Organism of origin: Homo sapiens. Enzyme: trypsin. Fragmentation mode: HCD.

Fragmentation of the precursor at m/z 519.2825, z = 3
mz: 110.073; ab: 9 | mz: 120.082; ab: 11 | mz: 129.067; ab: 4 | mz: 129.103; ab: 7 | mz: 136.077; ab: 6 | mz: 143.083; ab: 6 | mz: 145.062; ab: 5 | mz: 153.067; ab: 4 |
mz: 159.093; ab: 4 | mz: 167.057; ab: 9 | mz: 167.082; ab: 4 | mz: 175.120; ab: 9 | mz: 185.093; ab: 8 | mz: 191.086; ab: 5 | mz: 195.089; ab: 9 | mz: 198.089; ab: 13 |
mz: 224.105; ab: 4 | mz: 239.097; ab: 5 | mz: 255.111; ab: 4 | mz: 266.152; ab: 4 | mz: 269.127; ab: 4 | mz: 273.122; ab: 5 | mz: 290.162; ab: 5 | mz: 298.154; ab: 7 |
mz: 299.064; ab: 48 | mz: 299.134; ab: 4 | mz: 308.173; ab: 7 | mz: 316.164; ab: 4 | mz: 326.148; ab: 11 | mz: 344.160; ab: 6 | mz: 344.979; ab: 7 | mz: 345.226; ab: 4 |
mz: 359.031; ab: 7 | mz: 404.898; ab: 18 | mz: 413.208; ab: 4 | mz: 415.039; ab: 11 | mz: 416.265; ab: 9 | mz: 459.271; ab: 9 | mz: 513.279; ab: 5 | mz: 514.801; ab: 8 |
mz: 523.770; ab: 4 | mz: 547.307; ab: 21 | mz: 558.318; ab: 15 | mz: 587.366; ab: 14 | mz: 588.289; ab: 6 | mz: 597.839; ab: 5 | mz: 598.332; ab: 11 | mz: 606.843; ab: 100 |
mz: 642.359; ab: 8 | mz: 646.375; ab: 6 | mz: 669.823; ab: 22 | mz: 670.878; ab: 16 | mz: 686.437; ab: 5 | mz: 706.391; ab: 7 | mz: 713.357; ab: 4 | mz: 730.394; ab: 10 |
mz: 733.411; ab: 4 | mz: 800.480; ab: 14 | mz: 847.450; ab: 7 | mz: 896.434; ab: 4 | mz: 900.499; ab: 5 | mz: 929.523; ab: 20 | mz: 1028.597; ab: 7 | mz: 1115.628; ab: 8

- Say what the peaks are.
  * 129.067 = internal-AG
* 145.062 = b_2
* 167.082 = internal-PS-H2O
* 175.120 = y_1
* 185.093 = internal-PS
* 198.089 = b_3-H2O
* 255.111 = b_4-H2O
* 273.122 = b_4
* 316.164 = a_5
* 326.148 = b_5-H2O
* 344.160 = b_5
* 345.226 = y_3
* 413.208 = internal-PSVE
* 459.271 = y_4
* 513.279 = precursor-H2O 3+
* 514.801 = y_9 2+
* 558.318 = y_10 2+
* 587.366 = y_5
* 597.839 = y_11-H2O 2+
* 598.332 = y_11-NH3 2+
* 606.843 = y_11 2+
* 642.359 = y_12 2+
* 670.878 = y_13 2+
* 686.437 = y_6
* 706.391 = y_14 2+
* 800.480 = y_7
* 929.523 = y_8
* 1028.597 = y_9
* 1115.628 = y_10

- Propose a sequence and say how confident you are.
  GSAGAPSVENVKNGIR
Assignment confidence: 0.99
Alternative assignments: none found

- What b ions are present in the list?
  b2, b4 and b5.